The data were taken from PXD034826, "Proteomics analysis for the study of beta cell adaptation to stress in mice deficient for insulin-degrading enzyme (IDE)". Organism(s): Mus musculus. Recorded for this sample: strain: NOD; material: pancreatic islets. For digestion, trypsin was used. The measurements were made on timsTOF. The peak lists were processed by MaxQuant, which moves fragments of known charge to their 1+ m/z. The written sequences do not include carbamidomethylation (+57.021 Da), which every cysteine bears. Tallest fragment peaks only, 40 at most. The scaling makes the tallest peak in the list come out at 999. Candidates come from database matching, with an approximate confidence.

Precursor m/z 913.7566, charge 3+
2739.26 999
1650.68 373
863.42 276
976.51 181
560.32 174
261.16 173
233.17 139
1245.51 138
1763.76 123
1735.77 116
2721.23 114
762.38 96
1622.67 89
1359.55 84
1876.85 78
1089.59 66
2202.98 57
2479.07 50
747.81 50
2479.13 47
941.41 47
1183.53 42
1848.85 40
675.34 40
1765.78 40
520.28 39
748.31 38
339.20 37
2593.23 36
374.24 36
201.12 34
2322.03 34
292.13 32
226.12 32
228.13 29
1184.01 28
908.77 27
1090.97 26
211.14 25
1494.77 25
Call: FLLYTNENPDNYQLITSDASNIR with a calcium ion in place of two protons (+37.947 Da) (unlocalised) [fairly confident, 90%]
Neutral mass: 2738.248 Da
Annotation: 228.13 [internal-NI], 233.17 [a2], 261.16 [b2], 292.13 [internal-YQ], 374.24 [b3], 560.32 [y5], 675.34 [y6], 762.38 [y7], 863.42 [y8], 976.51 [y9], 1089.59 [y10], 1245.51 [b10], 1359.55 [b11], 1494.77 [y13], 1622.67 [a13], 1650.68 [b13], 1735.77 [a14], 1763.76 [b14], 1848.85 [a15], 1876.85 [b15], 2479.13 [y21], 2739.26 [p]